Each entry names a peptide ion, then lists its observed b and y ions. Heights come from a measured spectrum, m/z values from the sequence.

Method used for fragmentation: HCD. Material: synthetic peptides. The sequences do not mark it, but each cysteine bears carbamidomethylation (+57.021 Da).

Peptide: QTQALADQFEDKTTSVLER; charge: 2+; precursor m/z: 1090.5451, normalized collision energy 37
mz:175.119 ab:48 y1
mz:230.114 ab:39 b2
mz:304.162 ab:18 y2
mz:358.172 ab:27 b3
mz:417.246 ab:27 y3
mz:429.209 ab:29 b4
mz:516.314 ab:8 y4
mz:542.293 ab:4 b5
mz:603.346 ab:22 y5
mz:704.394 ab:26 y6
mz:784.384 ab:6 y13²⁺
mz:805.441 ab:43 y7
mz:819.902 ab:5 y14²⁺
mz:876.444 ab:5 y15²⁺
mz:911.963 ab:4 y16²⁺
mz:933.536 ab:100 y8
mz:1048.563 ab:36 y9
mz:1177.606 ab:35 y10
mz:1324.674 ab:44 y11
mz:1452.733 ab:29 y12
mz:1567.760 ab:33 y13
mz:1638.797 ab:50 y14
mz:1751.881 ab:16 y15
mz:1822.918 ab:7 y16

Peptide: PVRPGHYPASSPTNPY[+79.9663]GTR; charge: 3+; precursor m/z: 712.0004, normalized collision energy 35
mz:175.119 ab:22 y1
mz:322.685 ab:39 b6²⁺
mz:333.188 ab:17 y3
mz:337.139 ab:22 y5²⁺
mz:353.230 ab:14 b3
mz:404.217 ab:57 b7²⁺
mz:452.743 ab:21 b8²⁺
mz:488.262 ab:35 b9²⁺
mz:493.211 ab:19 y8²⁺
mz:575.294 ab:4 b11²⁺
mz:576.218 ab:6 y4
mz:644.363 ab:89 b6
mz:664.288 ab:6 y12²⁺
mz:673.271 ab:100 y5
mz:787.313 ab:34 y6
mz:807.426 ab:96 b7
mz:888.361 ab:34 y7
mz:975.516 ab:5 b9
mz:985.414 ab:92 y8
mz:1072.446 ab:17 y9
mz:1149.580 ab:15 b11
mz:1159.478 ab:44 y10
mz:1230.515 ab:17 y11
mz:1327.568 ab:23 y12

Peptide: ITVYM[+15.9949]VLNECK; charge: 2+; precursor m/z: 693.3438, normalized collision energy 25
mz:147.113 ab:8 y1
mz:215.139 ab:43 b2
mz:307.143 ab:23 y2
mz:314.207 ab:10 b3
mz:436.186 ab:14 y3
mz:455.212 ab:5 y7²⁺
mz:477.271 ab:6 b4
mz:536.744 ab:41 y8²⁺
mz:550.229 ab:48 y4
mz:586.278 ab:33 y9²⁺
mz:624.306 ab:8 b5
mz:636.802 ab:17 y10²⁺
mz:663.313 ab:43 y5
mz:723.375 ab:14 b6
mz:762.381 ab:45 y6
mz:836.459 ab:9 b7
mz:909.417 ab:55 y7
mz:950.502 ab:3 b8
mz:1072.480 ab:100 y8
mz:1079.544 ab:6 b9
mz:1171.549 ab:60 y9
mz:1239.575 ab:3 b10
mz:1272.596 ab:20 y10

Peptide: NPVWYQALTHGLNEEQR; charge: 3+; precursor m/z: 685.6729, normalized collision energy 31
mz:175.119 ab:14 y1
mz:212.103 ab:31 b2
mz:303.178 ab:26 y2
mz:311.171 ab:57 b3
mz:432.220 ab:9 y3
mz:491.739 ab:30 y8²⁺
mz:497.251 ab:7 b4
mz:542.263 ab:18 y9²⁺
mz:561.263 ab:5 y4
mz:598.805 ab:14 y10²⁺
mz:634.323 ab:37 y11²⁺
mz:660.314 ab:2 b5
mz:675.306 ab:19 y5
mz:690.857 ab:6 b12²⁺
mz:698.352 ab:29 y12²⁺
mz:779.884 ab:69 y13²⁺
mz:788.390 ab:13 y6
mz:845.411 ab:71 y7
mz:859.410 ab:3 b7
mz:872.924 ab:100 y14²⁺
mz:922.458 ab:20 y15²⁺
mz:970.984 ab:2 y16²⁺
mz:982.470 ab:47 y8
mz:1083.518 ab:43 y9
mz:1196.602 ab:17 y10
mz:1267.639 ab:19 y11
mz:1395.698 ab:6 y12

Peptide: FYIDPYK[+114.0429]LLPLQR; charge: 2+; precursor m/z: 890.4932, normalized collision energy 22
mz:175.119 ab:6 y1
mz:311.139 ab:28 b2
mz:424.223 ab:9 b3
mz:513.314 ab:100 y4
mz:539.250 ab:32 b4
mz:621.372 ab:67 y9²⁺
mz:626.398 ab:26 y5
mz:678.885 ab:49 y10²⁺
mz:735.427 ab:43 y11²⁺
mz:739.482 ab:21 y6
mz:816.959 ab:9 y12²⁺
mz:981.620 ab:7 y7
mz:1041.504 ab:13 b7
mz:1154.588 ab:22 b8
mz:1241.736 ab:59 y9
mz:1267.672 ab:62 b9
mz:1356.763 ab:28 y10

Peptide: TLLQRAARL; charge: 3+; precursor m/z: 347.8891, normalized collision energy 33
mz:132.102 ab:1 y1
mz:215.139 ab:4 b2
mz:288.203 ab:5 y2
mz:293.693 ab:1 y5²⁺
mz:357.722 ab:100 y6²⁺
mz:359.240 ab:2 y3
mz:414.264 ab:95 y7²⁺
mz:430.277 ab:8 y4
mz:470.806 ab:19 y8²⁺

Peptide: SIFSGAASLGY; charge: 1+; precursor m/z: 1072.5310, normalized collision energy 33
mz:182.081 ab:16 y1
mz:201.123 ab:100 b2
mz:239.103 ab:41 y2
mz:348.192 ab:62 b3
mz:352.187 ab:29 y3
mz:435.224 ab:29 b4
mz:439.219 ab:20 y4
mz:492.245 ab:32 b5
mz:510.256 ab:12 y5
mz:563.282 ab:66 b6
mz:581.293 ab:5 y6
mz:634.320 ab:43 b7
mz:721.352 ab:20 b8
mz:725.346 ab:2 y8
mz:834.436 ab:4 b9
mz:891.457 ab:2 b10

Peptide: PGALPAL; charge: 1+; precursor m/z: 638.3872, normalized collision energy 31
mz:132.102 ab:11 y1
mz:155.081 ab:6 b2
mz:203.139 ab:7 y2
mz:226.119 ab:100 b3
mz:300.192 ab:87 y3
mz:339.203 ab:54 b4
mz:413.276 ab:7 y4
mz:436.255 ab:9 b5
mz:507.293 ab:11 b6

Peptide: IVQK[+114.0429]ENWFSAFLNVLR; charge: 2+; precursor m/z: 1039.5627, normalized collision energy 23
mz:175.119 ab:17 y1
mz:288.203 ab:17 y2
mz:341.218 ab:11 b3
mz:387.271 ab:9 y3
mz:501.314 ab:23 y4
mz:583.356 ab:17 b4
mz:614.398 ab:11 y5
mz:712.399 ab:26 b5
mz:761.467 ab:36 y6
mz:826.442 ab:16 b6
mz:832.504 ab:25 y7
mz:869.457 ab:38 y13²⁺
mz:919.536 ab:56 y8
mz:933.487 ab:100 y14²⁺
mz:1012.521 ab:32 b7
mz:1066.604 ab:59 y9
mz:1159.589 ab:30 b8
mz:1246.621 ab:16 b9
mz:1252.684 ab:23 y10
mz:1317.659 ab:17 b10
mz:1366.727 ab:33 y11
mz:1464.727 ab:10 b11
mz:1495.769 ab:36 y12
mz:1577.811 ab:15 b12

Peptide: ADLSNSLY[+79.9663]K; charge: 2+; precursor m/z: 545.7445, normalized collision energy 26
mz:147.113 ab:11 y1
mz:187.071 ab:21 b2
mz:300.155 ab:16 b3
mz:387.187 ab:8 b4
mz:390.142 ab:25 y2
mz:396.170 ab:2 y6²⁺
mz:452.712 ab:31 y7²⁺
mz:501.230 ab:6 b5
mz:503.227 ab:15 y3
mz:510.226 ab:4 y8²⁺
mz:590.259 ab:29 y4
mz:704.302 ab:49 y5
mz:791.333 ab:100 y6
mz:904.418 ab:34 y7
mz:1019.445 ab:8 y8

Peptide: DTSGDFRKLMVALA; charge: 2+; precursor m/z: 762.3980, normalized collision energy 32
mz:203.139 ab:57 y2
mz:217.082 ab:74 b2
mz:274.176 ab:14 y3
mz:304.114 ab:7 b3
mz:361.135 ab:9 b4
mz:373.245 ab:7 y4
mz:476.162 ab:21 b5
mz:504.285 ab:8 y5
mz:510.759 ab:32 b9²⁺
mz:524.820 ab:14 y9²⁺
mz:576.279 ab:35 b10²⁺
mz:610.845 ab:8 y11²⁺
mz:625.814 ab:43 b11²⁺
mz:654.361 ab:24 y12²⁺
mz:661.332 ab:100 b12²⁺
mz:704.884 ab:45 y13²⁺
mz:717.874 ab:81 b13²⁺
mz:779.332 ab:12 b7
mz:907.427 ab:22 b8
mz:1020.511 ab:32 b9
mz:1048.634 ab:12 y9
mz:1151.551 ab:34 b10
mz:1220.682 ab:10 y11
mz:1250.620 ab:26 b11
mz:1307.714 ab:12 y12
mz:1321.657 ab:32 b12

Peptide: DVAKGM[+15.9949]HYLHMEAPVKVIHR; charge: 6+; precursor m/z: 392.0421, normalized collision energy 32
mz:156.593 ab:4 y2²⁺
mz:175.119 ab:63 y1
mz:213.135 ab:7 y3²⁺
mz:215.103 ab:10 b2
mz:262.669 ab:10 y4²⁺
mz:283.520 ab:9 y7³⁺
mz:286.140 ab:2 b3
mz:312.178 ab:52 y2
mz:326.716 ab:20 y5²⁺
mz:350.214 ab:2 y9³⁺
mz:376.250 ab:5 y6²⁺
mz:424.777 ab:30 y7²⁺
mz:425.262 ab:100 y3
mz:439.580 ab:7 y11³⁺
mz:460.295 ab:17 y8²⁺
mz:524.330 ab:74 y4
mz:524.817 ab:10 y9²⁺
mz:531.629 ab:3 y13³⁺
mz:584.782 ab:5 b10²⁺
mz:652.425 ab:37 y5
mz:658.866 ab:5 y11²⁺
mz:751.494 ab:8 y6
mz:848.547 ab:9 y7

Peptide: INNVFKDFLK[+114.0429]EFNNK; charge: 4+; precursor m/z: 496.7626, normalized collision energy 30
mz:147.113 ab:11 y1
mz:228.134 ab:28 b2
mz:261.156 ab:29 y2
mz:342.177 ab:14 b3
mz:375.199 ab:29 y3
mz:441.246 ab:7 b4
mz:447.227 ab:28 y6²⁺
mz:466.245 ab:2 y10³⁺
mz:503.769 ab:11 y7²⁺
mz:522.267 ab:67 y4
mz:546.298 ab:3 b9²⁺
mz:548.291 ab:4 y12³⁺
mz:575.298 ab:3 b13³⁺
mz:577.304 ab:6 y8²⁺
mz:586.305 ab:32 y13³⁺
mz:613.313 ab:6 b14³⁺
mz:624.320 ab:16 y14³⁺
mz:634.817 ab:7 y9²⁺
mz:651.310 ab:100 y5
mz:698.865 ab:20 y10²⁺
mz:772.399 ab:72 y11²⁺
mz:821.933 ab:33 y12²⁺
mz:878.954 ab:12 y13²⁺
mz:893.448 ab:35 y6
mz:978.504 ab:19 b8
mz:1006.532 ab:5 y7
mz:1153.600 ab:3 y8
mz:1268.627 ab:6 y9

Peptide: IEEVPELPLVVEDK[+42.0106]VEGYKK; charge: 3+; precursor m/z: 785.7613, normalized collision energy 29
mz:147.113 ab:3 y1
mz:243.134 ab:61 b2
mz:275.208 ab:4 y2
mz:372.177 ab:67 b3
mz:471.245 ab:10 b4
mz:495.293 ab:6 y4
mz:568.298 ab:2 b5
mz:624.335 ab:5 y5
mz:668.361 ab:1 y11²⁺
mz:723.404 ab:1 y6
mz:773.430 ab:40 y13²⁺
mz:829.972 ab:19 y14²⁺
mz:893.509 ab:6 y7
mz:894.493 ab:5 y15²⁺
mz:943.019 ab:100 y16²⁺
mz:992.554 ab:12 y17²⁺
mz:1008.536 ab:5 y8
mz:1057.075 ab:7 y18²⁺
mz:1121.596 ab:3 y19²⁺
mz:1137.579 ab:12 y9
mz:1236.647 ab:18 y10
mz:1335.715 ab:8 y11
mz:1448.800 ab:2 y12
mz:1545.852 ab:28 y13